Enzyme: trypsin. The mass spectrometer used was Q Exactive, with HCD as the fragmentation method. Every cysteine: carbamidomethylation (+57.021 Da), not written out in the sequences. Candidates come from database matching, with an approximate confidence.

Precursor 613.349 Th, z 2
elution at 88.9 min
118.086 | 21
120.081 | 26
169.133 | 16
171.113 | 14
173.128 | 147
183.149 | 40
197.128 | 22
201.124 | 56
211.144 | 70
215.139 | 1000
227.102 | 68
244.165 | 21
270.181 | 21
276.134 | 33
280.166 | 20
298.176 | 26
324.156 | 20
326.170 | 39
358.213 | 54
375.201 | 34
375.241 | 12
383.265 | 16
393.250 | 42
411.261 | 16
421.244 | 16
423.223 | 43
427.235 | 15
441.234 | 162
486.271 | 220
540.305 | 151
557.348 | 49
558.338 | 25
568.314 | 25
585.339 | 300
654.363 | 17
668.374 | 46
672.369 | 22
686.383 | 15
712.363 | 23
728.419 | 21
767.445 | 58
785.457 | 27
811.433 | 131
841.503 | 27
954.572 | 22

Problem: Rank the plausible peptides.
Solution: RFHVQLSNPK, high, 98%

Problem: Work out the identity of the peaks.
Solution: [(120.081, "imm(F)"), (244.165, "y2"), (326.170, "b5-17^2+"), (358.213, "y3"), (423.223, "b3-18"), (427.235, "y4-18"), (441.234, "b3"), (540.305, "b4"), (668.374, "b5"), (686.383, "y6"), (767.445, "y7-18"), (785.457, "y7")]
Further peaks fit a co-eluting peptide: GIVLLEELLPK (2+), giving b2 171.113, b3 270.181, b4 383.265, y6 728.419, y7 841.503